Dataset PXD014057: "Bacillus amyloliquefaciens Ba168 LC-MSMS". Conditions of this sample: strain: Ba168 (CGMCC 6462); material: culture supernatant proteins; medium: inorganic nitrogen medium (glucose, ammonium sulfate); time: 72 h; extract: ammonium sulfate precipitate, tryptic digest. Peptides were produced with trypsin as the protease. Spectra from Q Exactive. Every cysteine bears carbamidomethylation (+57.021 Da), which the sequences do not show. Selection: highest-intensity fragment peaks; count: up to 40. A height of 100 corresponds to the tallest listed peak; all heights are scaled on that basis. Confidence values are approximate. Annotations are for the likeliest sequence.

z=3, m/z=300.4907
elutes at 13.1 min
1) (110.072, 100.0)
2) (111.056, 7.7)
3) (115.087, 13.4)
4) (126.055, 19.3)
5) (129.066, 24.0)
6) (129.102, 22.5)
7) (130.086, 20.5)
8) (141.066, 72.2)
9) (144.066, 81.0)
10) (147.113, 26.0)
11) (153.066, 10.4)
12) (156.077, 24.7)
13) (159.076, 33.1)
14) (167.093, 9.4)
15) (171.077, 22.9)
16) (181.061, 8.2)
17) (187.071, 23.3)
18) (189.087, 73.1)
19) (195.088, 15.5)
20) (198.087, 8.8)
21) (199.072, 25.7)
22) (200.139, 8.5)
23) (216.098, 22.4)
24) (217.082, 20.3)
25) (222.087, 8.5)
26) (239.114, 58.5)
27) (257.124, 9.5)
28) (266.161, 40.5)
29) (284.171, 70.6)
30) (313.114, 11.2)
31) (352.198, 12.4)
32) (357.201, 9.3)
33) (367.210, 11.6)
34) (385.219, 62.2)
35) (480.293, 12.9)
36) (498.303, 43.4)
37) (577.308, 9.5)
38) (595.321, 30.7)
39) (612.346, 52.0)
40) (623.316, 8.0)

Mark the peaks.
immonium H (110.072) | y1-18 (129.102) | y1-17 (130.086) | y1 (147.113) | a2 (159.076) | b2 (187.071) | int DT-28 (189.087) | int TN-18 (198.087) | int DT-18 (199.072) | int TN (216.098) | int DT (217.082) | int TH (239.114) | y2-18 (266.161) | y2 (284.171) | int LTH (352.198) | y6^2 (357.201) | y3-18 (367.210) | y3 (385.219) | y4-18 (480.293) | y4 (498.303) | y5-17 (595.321) | y5 (612.346)

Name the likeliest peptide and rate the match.
ADTNLTHK
Assignment confidence: 99%

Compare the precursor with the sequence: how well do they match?
Using the theoretical m/z of 300.4909, one obtains an error of -0.6 ppm.

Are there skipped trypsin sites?
Missed cleavages: none.

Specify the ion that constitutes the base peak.
Peak at m/z 110.072, assigned immonium H: the immonium ion of histidine.